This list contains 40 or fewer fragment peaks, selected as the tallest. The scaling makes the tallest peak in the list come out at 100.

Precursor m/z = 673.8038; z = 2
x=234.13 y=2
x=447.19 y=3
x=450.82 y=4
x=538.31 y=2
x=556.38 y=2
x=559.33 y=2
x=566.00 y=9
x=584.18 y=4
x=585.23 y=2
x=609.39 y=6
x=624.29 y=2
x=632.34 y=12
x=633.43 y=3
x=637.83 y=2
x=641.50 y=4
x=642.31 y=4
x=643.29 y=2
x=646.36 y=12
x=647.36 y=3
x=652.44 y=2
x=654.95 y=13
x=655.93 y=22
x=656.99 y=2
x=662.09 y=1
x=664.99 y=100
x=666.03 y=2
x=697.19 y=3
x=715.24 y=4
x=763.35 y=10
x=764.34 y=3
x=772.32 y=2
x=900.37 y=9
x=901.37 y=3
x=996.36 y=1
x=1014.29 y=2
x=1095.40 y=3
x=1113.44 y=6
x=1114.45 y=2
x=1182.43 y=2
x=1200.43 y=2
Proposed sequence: ESTEHMGQNVSK (0.99)
PTMs: none
Formula: C53H87N17O22S
Theoretical neutral mass: 1345.5932 Da
Mass error: -0.1 ppm
Bonds covered: 8 of 11
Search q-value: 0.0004
Precursor neutral mass: 1345.593 Da
Peptide ends: one end was not made by the enzyme
Order taken from the database: T3-H5, Q8-N9
Fragment matches:
x=234.13 y=2 assignment=y2
x=447.19 y=3 assignment=unassigned
x=450.82 y=4 assignment=unassigned
x=538.31 y=2 assignment=unassigned
x=556.38 y=2 assignment=unassigned
x=559.33 y=2 assignment=unassigned
x=566.00 y=9 assignment=y10++
x=584.18 y=4 assignment=b5
x=585.23 y=2 assignment=b5 isotope
x=609.39 y=6 assignment=y11++
x=624.29 y=2 assignment=unassigned
x=632.34 y=12 assignment=y6
x=633.43 y=3 assignment=y6 isotope
x=637.83 y=2 assignment=unassigned
x=641.50 y=4 assignment=unassigned
x=642.31 y=4 assignment=unassigned
x=643.29 y=2 assignment=unassigned
x=646.36 y=12 assignment=unassigned
x=647.36 y=3 assignment=unassigned
x=652.44 y=2 assignment=unassigned
x=654.95 y=13 assignment=unassigned
x=655.93 y=22 assignment=unassigned
x=656.99 y=2 assignment=unassigned
x=662.09 y=1 assignment=unassigned
x=664.99 y=100 assignment=prec-H2O++
x=666.03 y=2 assignment=unassigned
x=697.19 y=3 assignment=b6-H2O
x=715.24 y=4 assignment=b6
x=763.35 y=10 assignment=y7
x=764.34 y=3 assignment=y7 isotope
x=772.32 y=2 assignment=b7
x=900.37 y=9 assignment=y8 or b8
x=901.37 y=3 assignment=unassigned
x=996.36 y=1 assignment=b9-H2O
x=1014.29 y=2 assignment=b9
x=1095.40 y=3 assignment=b10-H2O
x=1113.44 y=6 assignment=unassigned
x=1114.45 y=2 assignment=unassigned
x=1182.43 y=2 assignment=b11-H2O
x=1200.43 y=2 assignment=b11

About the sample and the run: Sample details: run type: standard; material: synthetic tryptic peptide pool. The measurements used Orbitrap Fusion ETD as the mass spectrometer and CID for fragmentation. Fragment tolerance: 0.5 m/z. Origin: chemical peptide synthesis.